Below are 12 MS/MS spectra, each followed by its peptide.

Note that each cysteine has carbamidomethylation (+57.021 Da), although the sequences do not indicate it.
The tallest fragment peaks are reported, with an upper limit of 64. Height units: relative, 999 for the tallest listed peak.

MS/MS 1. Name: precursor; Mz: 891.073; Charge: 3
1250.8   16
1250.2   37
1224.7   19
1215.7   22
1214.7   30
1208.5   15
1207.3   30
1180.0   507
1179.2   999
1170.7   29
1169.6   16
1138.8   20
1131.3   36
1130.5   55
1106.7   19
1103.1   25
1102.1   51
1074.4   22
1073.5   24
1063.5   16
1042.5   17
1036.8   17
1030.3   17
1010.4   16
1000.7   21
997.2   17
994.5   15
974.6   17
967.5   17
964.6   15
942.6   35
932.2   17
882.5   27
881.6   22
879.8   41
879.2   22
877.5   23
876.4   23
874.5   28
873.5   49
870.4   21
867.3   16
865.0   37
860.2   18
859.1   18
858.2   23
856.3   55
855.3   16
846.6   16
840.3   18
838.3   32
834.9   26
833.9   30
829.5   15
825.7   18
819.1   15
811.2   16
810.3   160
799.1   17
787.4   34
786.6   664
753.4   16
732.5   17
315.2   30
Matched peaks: 315.2 -> b4, 786.6 -> y21^3+, 810.3 -> y22^3+, 833.9 -> y23^3+, 1073.5 -> y18^2+, 1102.1 -> y19^2+, 1130.5 -> y20^2+, 1179.2 -> y21^2+, 1250.2 -> y23^2+
Candidate sequences:
#1 ATAAPGGFDYDDIEDTDEATKLMPK: 90%
Share of listed intensity explained: 54% | Bond coverage: 6 of 24 | Source protein: Integrin alpha-4 (CGI_10023513, K1QIL4) | Protein's organism: Magallana gigas | Neutral mass: 2670.197 Da | Order not shown by the fragments: A1-T2, F8-K25

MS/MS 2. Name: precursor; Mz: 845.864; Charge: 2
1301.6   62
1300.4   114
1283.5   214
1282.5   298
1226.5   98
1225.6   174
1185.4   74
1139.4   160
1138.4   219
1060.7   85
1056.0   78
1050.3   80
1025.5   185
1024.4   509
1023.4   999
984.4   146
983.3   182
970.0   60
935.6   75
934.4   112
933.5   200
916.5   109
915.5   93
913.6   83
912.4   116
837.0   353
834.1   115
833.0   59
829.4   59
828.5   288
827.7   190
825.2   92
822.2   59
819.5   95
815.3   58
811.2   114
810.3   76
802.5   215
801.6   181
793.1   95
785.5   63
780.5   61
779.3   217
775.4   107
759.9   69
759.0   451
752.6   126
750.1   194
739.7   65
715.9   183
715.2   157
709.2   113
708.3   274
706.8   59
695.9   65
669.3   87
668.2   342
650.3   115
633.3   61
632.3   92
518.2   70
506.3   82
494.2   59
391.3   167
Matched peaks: 391.3 -> y3, 506.3 -> y4, 650.3 -> b7-18, 668.2 -> b7, 669.3 -> b7 isotope, 708.3 -> y6, 709.2 -> y6 isotope, 715.2 -> y13^2+, 759.0 -> y14^2+, 779.3 -> y7, 802.5 -> y15^2+, 837.0 -> parent-18^2+, 912.4 -> b9, 983.3 -> b10, 984.4 -> b10 isotope, 1023.4 -> y9, 1024.4 -> y9 isotope, 1138.4 -> y10, 1139.4 -> y10 isotope, 1185.4 -> b12, 1225.6 -> y11, 1226.5 -> y11 isotope, 1282.5 -> y12 or b13-18, 1300.4 -> b13, 1301.6 -> b13 isotope
Candidate sequences:
#1 SSSFGSDPFASDDPFK: 99%
Share of listed intensity explained: 58% | Bond coverage: 10 of 15 | Neutral mass: 1689.713 Da | Order not shown by the fragments: F4-G5, P8-F9, S11-D12, P14-K16

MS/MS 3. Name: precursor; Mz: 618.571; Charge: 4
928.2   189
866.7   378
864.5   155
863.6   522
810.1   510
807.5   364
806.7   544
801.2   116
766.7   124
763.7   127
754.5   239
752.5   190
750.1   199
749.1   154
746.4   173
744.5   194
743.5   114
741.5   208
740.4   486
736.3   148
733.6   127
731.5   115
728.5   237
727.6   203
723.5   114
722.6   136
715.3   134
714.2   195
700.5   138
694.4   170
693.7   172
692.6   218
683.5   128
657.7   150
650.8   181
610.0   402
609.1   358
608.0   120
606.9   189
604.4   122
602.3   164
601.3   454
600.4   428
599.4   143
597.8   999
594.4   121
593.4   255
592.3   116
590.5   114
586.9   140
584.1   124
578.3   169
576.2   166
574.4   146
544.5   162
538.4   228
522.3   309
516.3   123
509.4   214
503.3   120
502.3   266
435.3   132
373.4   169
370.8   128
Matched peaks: 435.3 -> y3, 509.4 -> b9^2+, 522.3 -> y4, 593.4 -> y5, 594.4 -> y5 isotope, 601.3 -> b5, 602.3 -> b5 isotope, 609.1 -> b11^2+, 692.6 -> y12^2+, 740.4 -> y6, 741.5 -> y6 isotope, 744.5 -> b14^2+, 810.1 -> b15^2+, 866.7 -> b16^2+
Candidate sequences:
#1 DKEDLLFGVAQGVDMIFASFIR: 99%
Share of listed intensity explained: 28% | Bond coverage: 10 of 21 | Neutral mass: 2470.255 Da | Order not shown by the fragments: D1-L5, L6-V9, G12-D14, F20-R22

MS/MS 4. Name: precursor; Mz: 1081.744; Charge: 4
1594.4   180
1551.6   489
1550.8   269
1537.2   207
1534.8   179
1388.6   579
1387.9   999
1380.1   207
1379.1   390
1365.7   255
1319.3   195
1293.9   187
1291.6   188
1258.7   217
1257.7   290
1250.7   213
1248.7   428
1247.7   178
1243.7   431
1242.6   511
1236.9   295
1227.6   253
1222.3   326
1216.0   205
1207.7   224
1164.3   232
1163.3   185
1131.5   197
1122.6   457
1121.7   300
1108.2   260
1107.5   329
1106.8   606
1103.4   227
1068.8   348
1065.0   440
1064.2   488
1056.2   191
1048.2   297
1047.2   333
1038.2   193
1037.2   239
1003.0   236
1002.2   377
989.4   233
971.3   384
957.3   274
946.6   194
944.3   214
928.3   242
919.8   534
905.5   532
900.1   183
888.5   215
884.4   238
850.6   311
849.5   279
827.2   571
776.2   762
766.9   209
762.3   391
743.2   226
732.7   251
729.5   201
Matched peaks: 762.3 -> y7, 827.2 -> y16^2+, 849.5 -> y8, 905.5 -> b7, 1002.2 -> b8, 1064.2 -> y10, 1103.4 -> b9, 1106.8 -> y22^2+, 1121.7 -> y11, 1250.7 -> b10, 1257.7 -> y25^2+, 1291.6 -> y13, 1365.7 -> b11, 1387.9 -> y27^2+, 1550.8 -> b13
Candidate sequences:
#1 QQQEYNNPTFDNAPYTSLGSQSSNPYTGLGSQSSDNLVSK: 90%
Share of listed intensity explained: 30% | Bond coverage: 14 of 39 | Source protein: DBH-like monooxygenase protein 2-like protein (CGI_10006998, K1QE34) | Protein's organism: Magallana gigas | Neutral mass: 4322.947 Da | Order not shown by the fragments: Q1-N7, N12-A13, P14-Y15, T16-L18, G19-N24, P25-T27, G28-L29, S31-Q32, S34-K40

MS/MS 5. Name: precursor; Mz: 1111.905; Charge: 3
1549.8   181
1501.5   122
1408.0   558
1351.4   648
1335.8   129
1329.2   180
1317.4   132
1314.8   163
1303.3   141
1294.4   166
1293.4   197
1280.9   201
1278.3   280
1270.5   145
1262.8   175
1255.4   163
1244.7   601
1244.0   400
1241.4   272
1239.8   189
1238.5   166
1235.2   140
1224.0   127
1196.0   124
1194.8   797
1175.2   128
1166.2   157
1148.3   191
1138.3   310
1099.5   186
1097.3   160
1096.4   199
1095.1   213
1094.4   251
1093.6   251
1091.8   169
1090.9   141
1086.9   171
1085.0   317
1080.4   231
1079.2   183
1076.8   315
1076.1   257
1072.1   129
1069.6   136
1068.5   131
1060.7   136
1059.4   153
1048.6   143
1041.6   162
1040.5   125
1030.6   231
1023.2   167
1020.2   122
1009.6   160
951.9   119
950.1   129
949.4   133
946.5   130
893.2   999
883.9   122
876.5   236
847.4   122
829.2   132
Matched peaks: 847.4 -> b7, 876.5 -> y7, 893.2 -> y15^2+, 946.5 -> b8, 1023.2 -> y17^2+, 1041.6 -> b9-18, 1138.3 -> y19^2+, 1194.8 -> y20^2+, 1244.0 -> y21^2+, 1351.4 -> y23^2+, 1408.0 -> y24^2+, 1549.8 -> b13
Candidate sequences:
#1 FGEWIDVVIDDFLPTQNNQLIYIHSQTK: 90%
Share of listed intensity explained: 33% | Bond coverage: 8 of 27 | Neutral mass: 3332.693 Da | Order not shown by the fragments: F1-W4, D6-V7, F12-L13, P14-I21, Y22-K28

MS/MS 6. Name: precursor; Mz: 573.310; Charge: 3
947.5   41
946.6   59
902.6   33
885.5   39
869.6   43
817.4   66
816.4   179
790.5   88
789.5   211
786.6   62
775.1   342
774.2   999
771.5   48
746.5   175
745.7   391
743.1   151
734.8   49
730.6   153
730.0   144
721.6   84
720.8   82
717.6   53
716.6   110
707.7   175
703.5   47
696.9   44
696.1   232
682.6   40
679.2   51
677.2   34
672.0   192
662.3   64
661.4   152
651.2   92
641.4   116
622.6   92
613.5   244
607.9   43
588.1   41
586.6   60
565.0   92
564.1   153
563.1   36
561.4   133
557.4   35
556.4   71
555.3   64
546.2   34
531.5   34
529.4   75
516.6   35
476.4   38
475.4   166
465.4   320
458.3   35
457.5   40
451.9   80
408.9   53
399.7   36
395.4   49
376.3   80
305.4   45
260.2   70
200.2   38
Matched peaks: 260.2 -> b2, 305.4 -> y3, 376.3 -> y4, 395.4 -> y8^2+, 408.9 -> b8^2+, 451.9 -> y9^2+, 465.4 -> b9^2+, 475.4 -> y5, 476.4 -> y5 isotope, 529.4 -> b10^2+, 556.4 -> y6-18, 564.1 -> b11-18^2+, 613.5 -> b12-18^2+, 622.6 -> b12^2+ or y13-17^2+, 661.4 -> y7, 662.3 -> y7 isotope, 672.0 -> b13^2+, 707.7 -> b14^2+, 730.0 -> y15^2+, 743.1 -> b15^2+, 786.6 -> b16^2+, 789.5 -> y8, 790.5 -> y8 isotope, 816.4 -> b8, 817.4 -> b8 isotope, 902.6 -> y9
Candidate sequences:
#1 MQPTTGSLIQSVVAASK: 99%
Share of listed intensity explained: 43% | Bond coverage: 9 of 16 | Neutral mass: 1716.908 Da | Order not shown by the fragments: M1-Q2, P3-L8, S11-V12

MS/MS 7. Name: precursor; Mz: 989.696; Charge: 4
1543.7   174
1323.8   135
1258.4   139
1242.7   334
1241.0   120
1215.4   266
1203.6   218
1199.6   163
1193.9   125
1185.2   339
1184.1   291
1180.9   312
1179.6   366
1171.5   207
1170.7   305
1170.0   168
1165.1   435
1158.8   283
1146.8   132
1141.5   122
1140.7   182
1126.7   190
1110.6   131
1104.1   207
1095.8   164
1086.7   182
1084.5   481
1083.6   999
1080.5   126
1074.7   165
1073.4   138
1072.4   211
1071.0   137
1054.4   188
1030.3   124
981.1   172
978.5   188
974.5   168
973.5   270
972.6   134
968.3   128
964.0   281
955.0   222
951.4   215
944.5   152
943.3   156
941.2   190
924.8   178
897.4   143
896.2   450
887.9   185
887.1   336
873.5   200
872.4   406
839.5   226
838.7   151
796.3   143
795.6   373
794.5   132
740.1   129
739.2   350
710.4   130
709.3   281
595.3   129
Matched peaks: 739.2 -> b13^2+, 795.6 -> b14^2+, 896.2 -> b16^2+, 1083.6 -> y19^2+, 1086.7 -> y9, 1104.1 -> b20^2+, 1140.7 -> y20^2+, 1184.1 -> y21^2+, 1215.4 -> y10, 1241.0 -> y22^2+
Candidate sequences:
#1 DMAAFNERPIIFALSNPTSMSECSAEEAYNFSEAR: 90%
Share of listed intensity explained: 24% | Bond coverage: 7 of 34 | Neutral mass: 3954.755 Da | Order not shown by the fragments: D1-A13, P17-M20, S21-A25, E27-R35

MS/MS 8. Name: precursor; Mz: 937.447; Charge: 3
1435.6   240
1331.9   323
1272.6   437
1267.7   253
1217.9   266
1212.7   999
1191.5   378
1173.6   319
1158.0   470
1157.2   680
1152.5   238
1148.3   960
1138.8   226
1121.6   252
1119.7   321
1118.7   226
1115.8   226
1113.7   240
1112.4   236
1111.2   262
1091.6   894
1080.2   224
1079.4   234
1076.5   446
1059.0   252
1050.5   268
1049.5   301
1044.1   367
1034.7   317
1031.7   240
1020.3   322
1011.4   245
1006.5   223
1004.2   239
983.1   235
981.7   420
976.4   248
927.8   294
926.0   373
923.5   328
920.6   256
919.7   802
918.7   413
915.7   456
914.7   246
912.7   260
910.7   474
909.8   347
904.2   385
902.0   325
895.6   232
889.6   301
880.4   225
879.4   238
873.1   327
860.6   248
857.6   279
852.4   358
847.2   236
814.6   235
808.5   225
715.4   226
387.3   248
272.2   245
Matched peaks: 272.2 -> y2, 387.3 -> y3, 715.4 -> b6, 847.2 -> b14^2+, 857.6 -> y7, 904.2 -> b15^2+, 1004.2 -> y8, 1034.7 -> b17^2+, 1091.6 -> b18^2+, 1148.3 -> b19^2+, 1173.6 -> b10, 1212.7 -> b20^2+, 1217.9 -> y20^2+, 1272.6 -> b11, 1331.9 -> y22^2+, 1435.6 -> b12
Candidate sequences:
#1 FVEPLETLDEVYEEIM(ox)DLLEDPR: 90%
Share of listed intensity explained: 31% | Bond coverage: 14 of 22 | Neutral mass: 2809.319 Da | Order not shown by the fragments: V2-E3, P4-E6, T7-E10, P22-R23

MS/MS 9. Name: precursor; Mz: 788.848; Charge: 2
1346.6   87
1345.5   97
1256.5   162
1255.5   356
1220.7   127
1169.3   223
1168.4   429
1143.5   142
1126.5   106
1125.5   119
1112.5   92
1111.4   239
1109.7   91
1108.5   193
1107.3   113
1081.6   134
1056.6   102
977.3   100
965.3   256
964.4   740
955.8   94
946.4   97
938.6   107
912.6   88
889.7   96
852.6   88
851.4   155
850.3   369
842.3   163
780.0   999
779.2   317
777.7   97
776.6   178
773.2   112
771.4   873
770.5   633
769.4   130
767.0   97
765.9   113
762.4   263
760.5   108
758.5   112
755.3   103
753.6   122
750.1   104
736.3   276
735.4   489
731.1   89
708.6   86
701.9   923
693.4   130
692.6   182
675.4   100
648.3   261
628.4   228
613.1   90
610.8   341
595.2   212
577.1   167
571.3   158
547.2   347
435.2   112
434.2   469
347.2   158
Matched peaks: 434.2 -> y4, 435.2 -> y4 isotope, 547.2 -> y5, 595.2 -> b6-18, 613.1 -> b6, 628.4 -> y12^2+, 648.3 -> y6, 701.9 -> y13^2+, 735.4 -> y7, 736.3 -> y7 isotope, 780.0 -> parent-18^2+, 842.3 -> b8, 850.3 -> y8, 851.4 -> y8 isotope, 946.4 -> y9-18, 964.4 -> y9, 965.3 -> y9 isotope, 1111.4 -> y10, 1112.5 -> y10 isotope, 1125.5 -> b11-18, 1126.5 -> b11-18 isotope, 1143.5 -> b11, 1168.4 -> y11, 1169.3 -> y11 isotope, 1255.5 -> y12, 1256.5 -> y12 isotope, 1345.5 -> b13, 1346.6 -> b13 isotope
Candidate sequences:
#1 SSFSGFNDSTLSDGR: 99%
Share of listed intensity explained: 57% | Bond coverage: 11 of 14 | Neutral mass: 1575.681 Da | Order not shown by the fragments: S12-D13, G14-R15

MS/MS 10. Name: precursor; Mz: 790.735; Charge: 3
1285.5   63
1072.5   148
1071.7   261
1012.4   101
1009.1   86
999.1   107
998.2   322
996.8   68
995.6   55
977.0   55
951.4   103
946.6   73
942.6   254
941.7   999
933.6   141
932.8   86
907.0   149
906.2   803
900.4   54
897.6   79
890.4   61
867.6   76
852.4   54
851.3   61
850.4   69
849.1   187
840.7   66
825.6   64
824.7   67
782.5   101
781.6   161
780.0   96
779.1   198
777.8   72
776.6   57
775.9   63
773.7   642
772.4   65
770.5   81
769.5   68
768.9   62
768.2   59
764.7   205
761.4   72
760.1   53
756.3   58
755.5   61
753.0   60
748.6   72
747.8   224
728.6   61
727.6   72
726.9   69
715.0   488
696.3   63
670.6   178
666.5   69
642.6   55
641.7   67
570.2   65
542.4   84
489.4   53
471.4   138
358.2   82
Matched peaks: 358.2 -> b3-18, 542.4 -> b5-18, 670.6 -> y12^2+, 715.0 -> y19^3+, 726.9 -> y13^2+, 747.8 -> y20^3+, 849.1 -> y15^2+, 900.4 -> b8-18, 906.2 -> y16^2+, 998.2 -> y18^2+, 1071.7 -> y19^2+
Candidate sequences:
#1 EVFLANEDLGNNLHSVETLQK: 90%
Share of listed intensity explained: 31% | Bond coverage: 7 of 20 | Neutral mass: 2369.183 Da | Order not shown by the fragments: L4-A5, E7-D8, G10-K21

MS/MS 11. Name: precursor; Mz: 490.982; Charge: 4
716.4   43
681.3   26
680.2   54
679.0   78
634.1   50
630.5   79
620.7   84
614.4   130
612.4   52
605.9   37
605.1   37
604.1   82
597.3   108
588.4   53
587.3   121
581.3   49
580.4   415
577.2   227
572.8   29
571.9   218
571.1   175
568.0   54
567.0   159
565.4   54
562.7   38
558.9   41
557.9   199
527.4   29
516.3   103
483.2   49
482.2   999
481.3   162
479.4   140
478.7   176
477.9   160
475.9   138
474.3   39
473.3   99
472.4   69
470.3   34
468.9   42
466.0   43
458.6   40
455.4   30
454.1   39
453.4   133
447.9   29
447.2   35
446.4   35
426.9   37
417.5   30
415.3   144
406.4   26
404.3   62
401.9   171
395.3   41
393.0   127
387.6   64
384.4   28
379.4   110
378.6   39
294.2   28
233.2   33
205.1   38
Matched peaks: 205.1 -> a2, 233.2 -> b2, 401.9 -> b7^2+, 453.4 -> y12^3+, 516.3 -> y9^2+, 557.9 -> b10-18^2+, 567.0 -> b10^2+, 577.2 -> y15^3+, 580.4 -> y10^2+, 587.3 -> y5, 588.4 -> y5 isotope, 604.1 -> b5, 605.1 -> b5 isotope, 614.4 -> b11-18^2+, 716.4 -> y6
Candidate sequences:
#1 TMKENPTQSDIETMHAK: 99%
Share of listed intensity explained: 31% | Bond coverage: 7 of 16 | Neutral mass: 1959.899 Da | Order not shown by the fragments: T1-M2, K3-N5, P6-T7, S9-D10, T13-K17

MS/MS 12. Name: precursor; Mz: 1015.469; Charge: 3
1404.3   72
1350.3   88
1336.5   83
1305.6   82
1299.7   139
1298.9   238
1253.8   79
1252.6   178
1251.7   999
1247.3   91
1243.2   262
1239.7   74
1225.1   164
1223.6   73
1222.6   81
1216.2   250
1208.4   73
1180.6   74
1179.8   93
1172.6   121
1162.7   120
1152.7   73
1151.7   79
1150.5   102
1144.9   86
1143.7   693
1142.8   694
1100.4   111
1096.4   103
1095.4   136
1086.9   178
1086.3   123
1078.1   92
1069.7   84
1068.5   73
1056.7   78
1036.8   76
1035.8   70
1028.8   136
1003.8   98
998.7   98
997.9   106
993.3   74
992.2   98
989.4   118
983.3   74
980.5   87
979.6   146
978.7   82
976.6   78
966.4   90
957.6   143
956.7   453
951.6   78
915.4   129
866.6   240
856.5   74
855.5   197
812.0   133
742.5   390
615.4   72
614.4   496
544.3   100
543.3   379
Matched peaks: 543.3 -> y5, 544.3 -> y5 isotope, 614.4 -> y6 or b7, 742.5 -> y7, 855.5 -> y8, 856.5 -> y8 isotope, 956.7 -> y9, 957.6 -> y9 isotope, 983.3 -> y17^2+, 1056.7 -> y18^2+, 1095.4 -> b20^2+, 1142.8 -> y10, 1150.5 -> y20^2+, 1216.2 -> y21^2+ or b22^2+, 1251.7 -> b23^2+
Candidate sequences:
#1 GTPGSITMTSFDNNAFCTWTIQAPVGDR: 90%
Share of listed intensity explained: 44% | Bond coverage: 8 of 27 | Neutral mass: 3043.385 Da | Order not shown by the fragments: G1-M8, T9-S10, D12-T18, Q22-A23, P24-R28

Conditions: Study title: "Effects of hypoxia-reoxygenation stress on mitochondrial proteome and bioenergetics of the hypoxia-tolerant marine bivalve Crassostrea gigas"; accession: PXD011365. Organism: Magallana gigas. Protease used: trypsin. Fragment masses are of low resolution, good to about 0.5 m/z.